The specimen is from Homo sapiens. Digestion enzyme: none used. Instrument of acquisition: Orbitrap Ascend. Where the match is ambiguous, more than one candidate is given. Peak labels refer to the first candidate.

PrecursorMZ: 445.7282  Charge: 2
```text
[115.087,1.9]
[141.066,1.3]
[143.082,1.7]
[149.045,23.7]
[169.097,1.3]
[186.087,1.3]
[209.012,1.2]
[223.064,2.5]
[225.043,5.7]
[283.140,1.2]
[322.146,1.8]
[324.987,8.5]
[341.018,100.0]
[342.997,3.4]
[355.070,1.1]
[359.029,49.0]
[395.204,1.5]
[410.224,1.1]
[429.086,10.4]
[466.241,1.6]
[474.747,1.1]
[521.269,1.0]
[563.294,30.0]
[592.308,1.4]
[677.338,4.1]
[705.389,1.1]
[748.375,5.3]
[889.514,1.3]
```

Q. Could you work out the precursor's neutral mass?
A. 889.442 Da, obtained as 2 × (m/z − 1.00728).

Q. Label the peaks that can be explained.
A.
563.294: y5
748.375: y7
677.338: y6
115.087: a2
143.082: b2
466.241: y4
395.204: y3

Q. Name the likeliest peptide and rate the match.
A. {"AAANPAYGR": "confident"}

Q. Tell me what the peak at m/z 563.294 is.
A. The peak at m/z 563.294 is y5: the last 5 residues (PAYGR), charge 1+.

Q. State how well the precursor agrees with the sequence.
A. Compared with the calculated m/z (445.7276), the error amounts to +1.4 ppm.

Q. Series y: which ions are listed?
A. y3, y4, y5, y6 and y7.

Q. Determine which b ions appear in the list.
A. b2.